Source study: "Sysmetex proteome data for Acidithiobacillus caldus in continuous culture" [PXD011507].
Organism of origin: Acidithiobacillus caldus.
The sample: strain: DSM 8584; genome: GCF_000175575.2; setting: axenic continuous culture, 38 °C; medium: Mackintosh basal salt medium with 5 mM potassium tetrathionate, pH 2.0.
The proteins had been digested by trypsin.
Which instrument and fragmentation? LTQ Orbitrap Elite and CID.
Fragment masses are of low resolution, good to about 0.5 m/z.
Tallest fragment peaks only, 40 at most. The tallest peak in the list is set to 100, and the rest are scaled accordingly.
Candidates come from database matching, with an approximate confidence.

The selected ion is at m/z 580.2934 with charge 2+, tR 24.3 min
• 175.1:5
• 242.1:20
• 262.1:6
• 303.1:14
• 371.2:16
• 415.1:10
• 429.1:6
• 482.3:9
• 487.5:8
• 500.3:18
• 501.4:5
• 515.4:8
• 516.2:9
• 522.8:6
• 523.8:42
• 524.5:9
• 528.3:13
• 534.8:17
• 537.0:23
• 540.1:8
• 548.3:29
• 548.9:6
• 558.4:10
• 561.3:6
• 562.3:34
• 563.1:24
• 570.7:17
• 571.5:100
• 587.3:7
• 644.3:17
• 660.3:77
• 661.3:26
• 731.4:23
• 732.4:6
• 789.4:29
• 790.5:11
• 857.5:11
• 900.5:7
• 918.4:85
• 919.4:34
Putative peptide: LKEEPMEQR
Probability: 99%
Other contenders: none in contention
PTMs: none
Error: +1.7 ppm
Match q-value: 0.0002
Protein match: Sulfide-quinone reductase (BAE27_14210, A0A1E7YUC4)
Position in protein: 424-432
Neutral mass: 1158.572 Da
Order not shown by the fragments: P5-E7
Marked peaks:
• 175.1:5 "y1"
• 242.1:20 "b2"
• 262.1:6 "none"
• 303.1:14 "y2"
• 371.2:16 "b3"
• 415.1:10 "y3-NH3"
• 429.1:6 "none"
• 482.3:9 "b4-H2O"
• 487.5:8 "none"
• 500.3:18 "b4"
• 501.4:5 "b4 M+1"
• 515.4:8 "none"
• 516.2:9 "none"
• 522.8:6 "none"
• 523.8:42 "y8++"
• 524.5:9 "none"
• 528.3:13 "none"
• 534.8:17 "none"
• 537.0:23 "none"
• 540.1:8 "none"
• 548.3:29 "none"
• 548.9:6 "none"
• 558.4:10 "none"
• 561.3:6 "none"
• 562.3:34 "none"
• 563.1:24 "none"
• 570.7:17 "none"
• 571.5:100 "precursor-H2O++"
• 587.3:7 "none"
• 644.3:17 "none"
• 660.3:77 "y5"
• 661.3:26 "y5 M+1"
• 731.4:23 "none"
• 732.4:6 "none"
• 789.4:29 "y6"
• 790.5:11 "y6 M+1"
• 857.5:11 "b7"
• 900.5:7 "y7-H2O"
• 918.4:85 "y7"
• 919.4:34 "y7 M+1"